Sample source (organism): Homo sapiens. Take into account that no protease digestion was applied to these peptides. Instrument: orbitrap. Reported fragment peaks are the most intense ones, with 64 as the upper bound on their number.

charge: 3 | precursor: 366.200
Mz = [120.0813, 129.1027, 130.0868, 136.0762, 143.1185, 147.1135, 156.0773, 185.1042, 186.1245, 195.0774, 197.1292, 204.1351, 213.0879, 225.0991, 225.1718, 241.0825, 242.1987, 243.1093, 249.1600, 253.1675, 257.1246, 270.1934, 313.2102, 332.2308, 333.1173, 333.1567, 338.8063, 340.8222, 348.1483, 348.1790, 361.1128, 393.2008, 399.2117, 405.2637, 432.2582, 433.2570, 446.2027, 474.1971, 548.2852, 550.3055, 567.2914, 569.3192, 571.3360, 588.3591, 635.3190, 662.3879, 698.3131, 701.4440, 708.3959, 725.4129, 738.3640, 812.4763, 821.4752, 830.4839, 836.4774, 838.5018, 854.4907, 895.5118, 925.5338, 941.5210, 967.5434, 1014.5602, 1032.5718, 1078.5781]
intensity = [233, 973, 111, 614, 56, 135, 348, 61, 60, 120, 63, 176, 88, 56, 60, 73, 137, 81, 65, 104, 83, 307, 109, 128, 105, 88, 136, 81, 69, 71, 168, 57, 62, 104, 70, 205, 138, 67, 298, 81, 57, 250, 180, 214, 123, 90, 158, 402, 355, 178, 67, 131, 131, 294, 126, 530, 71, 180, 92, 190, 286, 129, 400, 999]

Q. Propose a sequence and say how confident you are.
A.
#1 EEIRGLRSH	very strong, 99%

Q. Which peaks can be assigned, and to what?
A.
y7 838.5018
y6-NH3 708.3959
y1 156.0773
y8 967.5434
y5 569.3192
b8 941.5210
y6 725.4129
y7-NH3 821.4752
b7-H2O 836.4774
y2 243.1093
b2-H2O 241.0825
b7 854.4907
y3 399.2117
b5-H2O 567.2914
y2-H2O 225.0991
Likely interfering peptide: RLYDSMKGK, charge 3, m/z 366.53; its peaks: y1 147.1135, y2 204.1351, b2 270.1934, y3 332.2308, b3 433.2570, b4 548.2852, y5 550.3055, b5 635.3190